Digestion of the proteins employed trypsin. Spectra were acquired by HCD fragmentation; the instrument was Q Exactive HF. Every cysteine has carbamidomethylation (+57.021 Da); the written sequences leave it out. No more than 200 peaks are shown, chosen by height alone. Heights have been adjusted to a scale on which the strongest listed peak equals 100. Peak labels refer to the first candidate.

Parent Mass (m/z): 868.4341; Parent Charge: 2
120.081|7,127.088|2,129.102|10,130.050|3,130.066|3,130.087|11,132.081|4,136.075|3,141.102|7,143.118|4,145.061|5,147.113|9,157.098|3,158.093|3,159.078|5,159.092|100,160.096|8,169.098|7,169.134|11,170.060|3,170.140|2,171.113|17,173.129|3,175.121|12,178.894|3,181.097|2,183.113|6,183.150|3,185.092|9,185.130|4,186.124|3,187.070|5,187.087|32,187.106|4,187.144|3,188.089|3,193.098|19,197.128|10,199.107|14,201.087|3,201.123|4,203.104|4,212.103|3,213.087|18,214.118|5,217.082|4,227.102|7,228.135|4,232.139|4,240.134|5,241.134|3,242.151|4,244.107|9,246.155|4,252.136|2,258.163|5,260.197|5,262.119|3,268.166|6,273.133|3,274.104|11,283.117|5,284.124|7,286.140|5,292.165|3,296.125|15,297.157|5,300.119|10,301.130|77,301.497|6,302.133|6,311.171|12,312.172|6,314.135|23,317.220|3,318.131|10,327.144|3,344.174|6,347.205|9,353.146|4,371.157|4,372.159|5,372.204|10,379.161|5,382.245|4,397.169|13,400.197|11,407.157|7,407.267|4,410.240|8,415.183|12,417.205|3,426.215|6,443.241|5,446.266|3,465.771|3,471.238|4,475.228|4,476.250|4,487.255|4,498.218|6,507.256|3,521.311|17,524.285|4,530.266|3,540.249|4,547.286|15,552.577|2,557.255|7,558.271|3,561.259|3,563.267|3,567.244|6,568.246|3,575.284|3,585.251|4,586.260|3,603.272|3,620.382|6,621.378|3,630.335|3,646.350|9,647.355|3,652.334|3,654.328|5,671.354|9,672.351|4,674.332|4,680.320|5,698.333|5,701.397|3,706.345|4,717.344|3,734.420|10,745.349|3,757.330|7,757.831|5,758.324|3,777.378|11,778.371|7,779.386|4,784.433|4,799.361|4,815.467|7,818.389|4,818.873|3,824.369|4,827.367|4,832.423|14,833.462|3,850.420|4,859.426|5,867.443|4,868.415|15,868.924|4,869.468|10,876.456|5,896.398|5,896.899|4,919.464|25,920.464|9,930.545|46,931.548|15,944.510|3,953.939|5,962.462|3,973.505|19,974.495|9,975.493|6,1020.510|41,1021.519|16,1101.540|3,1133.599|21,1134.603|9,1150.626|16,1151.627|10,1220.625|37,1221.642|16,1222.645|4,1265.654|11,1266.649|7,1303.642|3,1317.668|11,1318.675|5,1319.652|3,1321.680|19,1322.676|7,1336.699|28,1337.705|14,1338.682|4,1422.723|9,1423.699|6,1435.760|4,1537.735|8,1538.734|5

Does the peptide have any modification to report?
No modifications to list.

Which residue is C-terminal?
Arginine, symbol R.

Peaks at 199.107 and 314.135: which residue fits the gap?
Delta = 115.028; match: aspartate (D) (residue mass 115.027).

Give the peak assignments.
- 175.121: y1 +R
- 347.205: y3 +AT
- 476.250: y4 +E
- 547.286: y5 +A
- 646.350: y6 +V
- 832.423: y7 +W
- 919.464: y8 +S
- 1020.510: y9 +T
- 1133.599: y10 +L
- 1220.625: y11 +S
- 1321.680: y12 +T
- 1422.723: y13 +T
- 1537.735: y14 +D
- 199.107: b2 +TP
- 314.135: b3 +D
- 415.183: b4 +T
- 603.272: b6 +TS
- 158.093: y1-NH3
- 530.266: y5-NH3
- 652.334: y12-H2O++
- 181.097: b2-H2O
- 296.125: b3-H2O
- 397.169: b4-H2O
- 498.218: b5-H2O
- 585.251: b6-H2O
- 698.333: b7-H2O
- 171.113: a2
- 286.140: a3
- 859.426: prec-H2O++
- 284.124: internal EAT-H2O
- 300.119: internal DTT-H2O
- 302.133: internal EAT
- 318.131: internal DTT
- 159.092: imm(W)
- 160.096: imm(W) M+1
- 586.260: b6-H2O M+1
- 647.355: y6 M+1
- 920.464: y8 M+1
- 1021.519: y9 M+1
- 1134.603: y10 M+1
- 1322.676: y12 M+1
- 1538.734: y14 M+1

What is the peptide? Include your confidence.
TPDTTSLTSWVAEATR
Probability correct: 0.99

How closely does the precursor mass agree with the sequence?
With a calculated m/z of 868.4285, the error comes to +6.5 ppm.

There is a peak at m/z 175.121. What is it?
The ion observed at m/z 175.121 is y1. It represents the last residue (R), charge 1+.

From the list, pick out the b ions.
b2, b3, b4 and b6.